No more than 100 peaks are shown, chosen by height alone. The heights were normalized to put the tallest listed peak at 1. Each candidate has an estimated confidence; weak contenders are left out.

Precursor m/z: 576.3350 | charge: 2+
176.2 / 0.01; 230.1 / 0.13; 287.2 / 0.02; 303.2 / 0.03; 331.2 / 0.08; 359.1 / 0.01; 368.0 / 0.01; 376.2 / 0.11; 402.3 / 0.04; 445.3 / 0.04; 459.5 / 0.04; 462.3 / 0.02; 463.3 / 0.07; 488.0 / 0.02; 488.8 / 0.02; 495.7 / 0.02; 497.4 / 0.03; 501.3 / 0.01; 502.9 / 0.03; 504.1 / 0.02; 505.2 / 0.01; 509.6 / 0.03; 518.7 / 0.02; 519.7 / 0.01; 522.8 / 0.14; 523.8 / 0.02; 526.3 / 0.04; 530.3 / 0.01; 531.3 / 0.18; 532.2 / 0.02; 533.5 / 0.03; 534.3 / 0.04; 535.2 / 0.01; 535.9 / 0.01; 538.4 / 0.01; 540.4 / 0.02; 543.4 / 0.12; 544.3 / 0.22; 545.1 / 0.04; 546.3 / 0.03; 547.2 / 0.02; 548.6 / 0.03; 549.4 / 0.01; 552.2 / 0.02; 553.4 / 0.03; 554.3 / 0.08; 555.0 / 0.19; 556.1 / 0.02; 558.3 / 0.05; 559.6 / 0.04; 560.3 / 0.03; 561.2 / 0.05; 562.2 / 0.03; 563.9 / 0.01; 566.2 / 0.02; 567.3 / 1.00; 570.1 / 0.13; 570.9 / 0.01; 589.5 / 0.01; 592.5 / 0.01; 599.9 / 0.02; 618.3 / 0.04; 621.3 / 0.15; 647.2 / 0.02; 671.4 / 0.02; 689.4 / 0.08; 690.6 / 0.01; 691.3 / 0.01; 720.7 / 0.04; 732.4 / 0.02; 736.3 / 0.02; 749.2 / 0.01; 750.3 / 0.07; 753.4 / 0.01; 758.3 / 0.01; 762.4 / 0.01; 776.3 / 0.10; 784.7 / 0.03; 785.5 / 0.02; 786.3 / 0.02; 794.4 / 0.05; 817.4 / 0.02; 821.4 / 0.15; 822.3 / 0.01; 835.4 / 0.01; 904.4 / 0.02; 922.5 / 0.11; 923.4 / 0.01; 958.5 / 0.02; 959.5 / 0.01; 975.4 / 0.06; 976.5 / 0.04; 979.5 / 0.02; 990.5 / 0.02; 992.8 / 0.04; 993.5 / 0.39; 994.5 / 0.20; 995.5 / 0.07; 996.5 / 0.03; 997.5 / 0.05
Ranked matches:
1) [+229.1629]-TAESASK[+229.1629] [0.99]
Modifications: a TMT 6/10/11-plex tag on the N-terminus and a TMT 6/10/11-plex tag on K7
Share of listed intensity explained: 40%
Cleavages seen: 6 of 6
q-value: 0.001
Precursor neutral mass: 1150.655 Da
Order taken from the database: none
Fragment annotation:
  303.2 a1
  331.2 b1
  376.2 y1
  402.3 b2
  445.3 y2-H2O
  463.3 y2
  531.3 b3
  532.2 b3 isotope
  534.3 y3
  535.2 y3 isotope
  567.3 precursor-H2O++
  618.3 b4
  621.3 y4
  689.4 b5
  690.6 b5 isotope
  732.4 y5-H2O
  750.3 y5
  776.3 b6
  821.4 y6
  822.3 y6 isotope

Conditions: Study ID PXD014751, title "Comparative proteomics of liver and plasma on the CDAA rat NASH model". Sample organism: Rattus norvegicus. Sample conditions: strain: Han Wistar (RjHan:WI); time: 12 weeks on diet; diet: CDAA and CSAA animals mixed in one TMT plex. Enzyme: trypsin. Acquired on Orbitrap Fusion Lumos with CID. The fragment scans are low resolution (about ±0.5 m/z).